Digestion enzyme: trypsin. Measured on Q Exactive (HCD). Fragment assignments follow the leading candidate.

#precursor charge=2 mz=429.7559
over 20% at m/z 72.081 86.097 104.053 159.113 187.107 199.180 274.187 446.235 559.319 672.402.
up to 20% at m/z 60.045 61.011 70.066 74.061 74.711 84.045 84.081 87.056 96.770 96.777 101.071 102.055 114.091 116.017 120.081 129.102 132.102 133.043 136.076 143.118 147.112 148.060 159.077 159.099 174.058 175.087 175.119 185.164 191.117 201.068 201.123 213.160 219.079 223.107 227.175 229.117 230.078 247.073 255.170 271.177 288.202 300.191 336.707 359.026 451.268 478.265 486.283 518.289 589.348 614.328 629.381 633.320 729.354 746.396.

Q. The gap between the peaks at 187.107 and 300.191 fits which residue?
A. The interval measures 113.084 and matches leucine or isoleucine (L/I), residue mass 113.084.

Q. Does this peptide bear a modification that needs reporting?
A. Modifications to report: none.

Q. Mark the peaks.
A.
m/z 175.119: y1 +R
m/z 274.187: y2 +V
m/z 446.235: y4 +GD
m/z 559.319: y5 +L
m/z 672.402: y6 +L
m/z 336.707: y6^2+
m/z 187.107: b2 +SV
m/z 300.191: b3 +L
m/z 60.045: a1
m/z 159.113: a2
m/z 185.164: internal VL-CO
m/z 199.180: internal LL-CO
m/z 213.160: internal VL
m/z 227.175: internal LL
m/z 72.081: immonium V
m/z 86.097: immonium L/I

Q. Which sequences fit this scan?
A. SVLLGDVR
Confidence: fairly high, 90%
Alternatives: none found

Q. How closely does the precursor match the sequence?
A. Theoretical m/z 429.7558; mass error +0.2 ppm.

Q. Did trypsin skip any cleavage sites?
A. No, none.

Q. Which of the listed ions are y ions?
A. y1, y2, y4, y5 and y6.

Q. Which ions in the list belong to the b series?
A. b2 and b3.